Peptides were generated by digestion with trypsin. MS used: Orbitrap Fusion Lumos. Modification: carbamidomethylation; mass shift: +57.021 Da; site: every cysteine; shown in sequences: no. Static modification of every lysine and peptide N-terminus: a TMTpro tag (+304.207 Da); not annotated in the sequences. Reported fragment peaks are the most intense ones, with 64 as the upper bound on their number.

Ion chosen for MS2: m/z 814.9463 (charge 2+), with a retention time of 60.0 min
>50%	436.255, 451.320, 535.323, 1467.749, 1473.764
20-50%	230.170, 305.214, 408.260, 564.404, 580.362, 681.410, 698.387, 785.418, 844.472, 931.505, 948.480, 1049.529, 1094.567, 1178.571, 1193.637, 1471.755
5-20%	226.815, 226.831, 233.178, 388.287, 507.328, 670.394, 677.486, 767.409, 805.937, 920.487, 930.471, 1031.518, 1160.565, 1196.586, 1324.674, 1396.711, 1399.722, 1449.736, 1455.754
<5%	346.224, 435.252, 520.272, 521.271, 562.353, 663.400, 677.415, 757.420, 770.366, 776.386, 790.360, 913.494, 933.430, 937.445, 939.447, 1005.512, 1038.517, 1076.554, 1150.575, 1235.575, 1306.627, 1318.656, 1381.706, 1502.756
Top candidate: MVYSYTEK
Probability correct: 0.99
Formula: C62[13C]14H119N11[15N]4O21S; Cleavages seen: 7 of 7; Residues the ladder does not order: none
Marked peaks:
y1 451.320
y2 580.362
y3 681.410
y4 844.472
y5 931.505
y6 1094.567
y7 1193.637
b1 436.255
b2 535.323
b3 698.387
b4 785.418
b5 948.480
b6 1049.529
b7 1178.571
y2-H2O 562.353
y3-H2O 663.400
y5-H2O 913.494
y6-H2O 1076.554
b4-H2O 767.409
b5-H2O 930.471
b6-H2O 1031.518
b7-H2O 1160.565
a1 408.260
a2 507.328
a3 670.394
a4 757.420
a5 920.487
a7 1150.575
precursor-H2O++ 805.937
intact tag 305.214